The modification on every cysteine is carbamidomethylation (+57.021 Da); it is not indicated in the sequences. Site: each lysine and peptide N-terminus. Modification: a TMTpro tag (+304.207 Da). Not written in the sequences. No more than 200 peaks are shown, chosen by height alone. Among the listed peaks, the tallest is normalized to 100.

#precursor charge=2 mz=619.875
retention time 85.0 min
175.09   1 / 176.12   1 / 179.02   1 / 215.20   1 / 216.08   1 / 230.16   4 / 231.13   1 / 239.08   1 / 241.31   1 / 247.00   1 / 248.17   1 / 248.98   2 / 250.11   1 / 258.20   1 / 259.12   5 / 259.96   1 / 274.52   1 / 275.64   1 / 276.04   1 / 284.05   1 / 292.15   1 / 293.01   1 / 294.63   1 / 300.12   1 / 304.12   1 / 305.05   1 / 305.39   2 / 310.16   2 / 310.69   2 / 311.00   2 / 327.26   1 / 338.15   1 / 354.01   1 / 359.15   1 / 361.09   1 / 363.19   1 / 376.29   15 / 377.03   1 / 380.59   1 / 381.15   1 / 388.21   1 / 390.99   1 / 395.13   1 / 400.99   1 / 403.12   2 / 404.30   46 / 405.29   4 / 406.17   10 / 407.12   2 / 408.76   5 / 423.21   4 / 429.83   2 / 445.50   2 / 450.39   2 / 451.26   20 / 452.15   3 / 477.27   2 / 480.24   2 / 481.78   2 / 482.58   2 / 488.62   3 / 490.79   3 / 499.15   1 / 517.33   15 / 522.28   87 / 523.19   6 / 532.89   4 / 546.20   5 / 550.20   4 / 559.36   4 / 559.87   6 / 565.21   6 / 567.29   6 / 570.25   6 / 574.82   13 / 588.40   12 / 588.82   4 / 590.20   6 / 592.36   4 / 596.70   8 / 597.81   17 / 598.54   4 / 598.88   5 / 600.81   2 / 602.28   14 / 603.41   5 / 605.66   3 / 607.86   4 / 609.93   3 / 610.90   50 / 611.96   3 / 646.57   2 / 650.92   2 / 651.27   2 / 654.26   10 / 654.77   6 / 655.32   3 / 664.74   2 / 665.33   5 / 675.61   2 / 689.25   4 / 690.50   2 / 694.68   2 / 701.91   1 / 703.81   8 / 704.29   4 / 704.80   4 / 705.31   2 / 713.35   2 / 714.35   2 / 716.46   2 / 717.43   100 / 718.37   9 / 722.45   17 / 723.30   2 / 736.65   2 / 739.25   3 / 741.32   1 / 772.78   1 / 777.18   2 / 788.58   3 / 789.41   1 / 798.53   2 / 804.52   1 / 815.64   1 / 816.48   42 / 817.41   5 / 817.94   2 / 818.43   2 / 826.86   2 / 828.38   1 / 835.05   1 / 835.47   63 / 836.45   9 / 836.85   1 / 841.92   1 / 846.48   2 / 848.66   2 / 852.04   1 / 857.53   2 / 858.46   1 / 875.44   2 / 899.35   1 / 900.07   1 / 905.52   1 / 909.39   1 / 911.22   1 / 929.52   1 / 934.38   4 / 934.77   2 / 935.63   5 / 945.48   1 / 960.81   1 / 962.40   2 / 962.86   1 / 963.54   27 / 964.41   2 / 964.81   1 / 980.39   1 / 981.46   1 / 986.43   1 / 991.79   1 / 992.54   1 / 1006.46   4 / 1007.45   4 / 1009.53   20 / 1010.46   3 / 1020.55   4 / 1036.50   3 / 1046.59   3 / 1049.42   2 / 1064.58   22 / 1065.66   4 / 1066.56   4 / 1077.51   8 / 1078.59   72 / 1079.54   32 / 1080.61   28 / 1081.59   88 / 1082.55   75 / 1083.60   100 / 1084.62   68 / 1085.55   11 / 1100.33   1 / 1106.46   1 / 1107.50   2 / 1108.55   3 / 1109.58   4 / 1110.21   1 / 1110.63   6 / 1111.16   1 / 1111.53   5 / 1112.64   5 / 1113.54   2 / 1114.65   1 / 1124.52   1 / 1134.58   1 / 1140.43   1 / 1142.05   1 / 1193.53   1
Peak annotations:
259.12  y2-NH3
376.29  a1
404.30  b1
406.17  y3-NH3
407.12  y3-NH3 13C
423.21  y3
517.33  b2
522.28  y4
523.19  y4 13C
588.40  b3
610.90  p-H2O(2+)
651.27  y5
704.29  y6-H2O
717.43  b4
718.37  b4 13C
722.45  y6
723.30  y6 13C
816.48  b5
835.47  y7
836.45  y7 13C
963.54  b6
964.41  b6 13C
1046.59  b7-H2O
1064.58  b7
1065.66  b7 13C
Peptide matches:
1. VLAEVFTR (99%)
Modified residues: only the fixed ones
Formula: C51[13C]7H96N12[15N]2O15
Theoretical neutral mass: 1237.7355 Da
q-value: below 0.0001
Taxon: Streptomyces formicae

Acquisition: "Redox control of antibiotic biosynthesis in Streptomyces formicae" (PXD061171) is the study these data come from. Organism: Streptomyces formicae. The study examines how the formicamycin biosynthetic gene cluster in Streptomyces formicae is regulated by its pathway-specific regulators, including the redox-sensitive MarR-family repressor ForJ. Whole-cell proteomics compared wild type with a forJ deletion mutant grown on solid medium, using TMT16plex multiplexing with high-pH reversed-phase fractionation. Sample conditions: material: whole-cell biomass; medium: SFM agar; time: 5 days growth. The peptides come from proteins digested with trypsin. Acquisition details: instrument Orbitrap Eclipse, fragmentation CID. Low-resolution MS/MS; allow 0.5 m/z on fragment masses.